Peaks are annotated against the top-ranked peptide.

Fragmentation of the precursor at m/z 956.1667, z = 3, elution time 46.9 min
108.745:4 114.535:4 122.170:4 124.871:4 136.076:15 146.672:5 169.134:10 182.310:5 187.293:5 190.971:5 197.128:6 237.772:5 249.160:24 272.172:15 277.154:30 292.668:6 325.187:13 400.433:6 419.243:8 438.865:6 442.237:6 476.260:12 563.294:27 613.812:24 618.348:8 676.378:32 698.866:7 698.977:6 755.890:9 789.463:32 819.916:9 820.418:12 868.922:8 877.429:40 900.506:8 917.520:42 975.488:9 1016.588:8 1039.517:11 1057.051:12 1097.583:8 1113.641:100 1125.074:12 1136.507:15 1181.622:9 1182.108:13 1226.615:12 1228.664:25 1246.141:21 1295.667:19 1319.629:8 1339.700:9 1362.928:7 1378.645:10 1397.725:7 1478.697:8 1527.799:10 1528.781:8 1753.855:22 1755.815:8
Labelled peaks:
m/z 563.294: y10++
m/z 1226.615: y11+ +T
m/z 613.812: y11++
m/z 1339.700: b11+
m/z 1527.799: b13+ +TS
m/z 755.890: b13-NH3++
m/z 1097.583: b19-H2O++
m/z 1228.664: b22-NH3++
m/z 136.076: immonium Y
Best match: KYVC[Carbamidomethyl]HKVQQPATSITPIFLFGGTHH (toss-up, 60%) / other (toss-up, 40%)
Measured neutral mass: 2865.478 Da

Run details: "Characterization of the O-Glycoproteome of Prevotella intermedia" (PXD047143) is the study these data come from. The sample derives from Prevotella intermedia ATCC 25611 = DSM 20706. The sample: strain: ATCC 25611. Digest: trypsin. The spectra were recorded on Orbitrap Fusion Lumos.